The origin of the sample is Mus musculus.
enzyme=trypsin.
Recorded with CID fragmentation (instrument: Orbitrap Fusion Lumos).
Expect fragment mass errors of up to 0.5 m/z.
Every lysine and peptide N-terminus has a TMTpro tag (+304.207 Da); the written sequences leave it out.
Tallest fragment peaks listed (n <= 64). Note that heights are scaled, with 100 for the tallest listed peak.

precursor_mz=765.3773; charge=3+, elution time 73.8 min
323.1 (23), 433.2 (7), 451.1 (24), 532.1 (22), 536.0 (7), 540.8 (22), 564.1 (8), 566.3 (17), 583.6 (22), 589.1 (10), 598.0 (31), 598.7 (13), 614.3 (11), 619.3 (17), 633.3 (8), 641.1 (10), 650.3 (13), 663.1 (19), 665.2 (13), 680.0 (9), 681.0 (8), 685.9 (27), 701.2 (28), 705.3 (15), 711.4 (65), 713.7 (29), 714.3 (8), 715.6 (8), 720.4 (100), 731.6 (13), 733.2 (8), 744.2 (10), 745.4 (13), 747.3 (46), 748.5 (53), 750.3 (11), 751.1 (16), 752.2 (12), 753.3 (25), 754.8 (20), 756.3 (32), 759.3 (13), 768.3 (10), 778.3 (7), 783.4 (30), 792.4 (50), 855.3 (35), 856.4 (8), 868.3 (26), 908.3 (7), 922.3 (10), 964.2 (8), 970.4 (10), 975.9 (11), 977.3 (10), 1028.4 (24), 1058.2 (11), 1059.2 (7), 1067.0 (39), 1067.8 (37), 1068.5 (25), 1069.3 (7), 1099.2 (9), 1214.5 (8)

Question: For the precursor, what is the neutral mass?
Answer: 2293.110 Da, from (m/z − 1.00728) × 3.

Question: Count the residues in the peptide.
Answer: 15 residues.

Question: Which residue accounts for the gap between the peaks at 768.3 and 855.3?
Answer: The observed gap, 87.0, agrees with the residue mass of serine (S), 87.0.

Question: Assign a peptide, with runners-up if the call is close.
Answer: THSTHPDDEDSGPYK (confident, 99%)

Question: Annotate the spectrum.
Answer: 433.2 (y1-H2O+), 451.1 (y1+), 540.8 (b7++), 598.0 (b8++), 614.3 (y2+), 663.1 (b9++), 665.2 (y9++), 711.4 (y3+), 713.7 (y10++), 720.4 (b10++), 750.3 (y4-H2O+), 754.8 (b11-H2O++), 759.3 (parent-H2O+++), 768.3 (y4+), 783.4 (b12-H2O++), 792.4 (b12++), 855.3 (y5+), 856.4 (y5+ isotope), 868.3 (b5+), 922.3 (b14++), 970.4 (y6+), 1214.5 (y8+)

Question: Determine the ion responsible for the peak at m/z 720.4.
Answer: Ion b10++ is the peak at m/z 720.4: the first 10 residues (THSTHPDDED), charge 2+.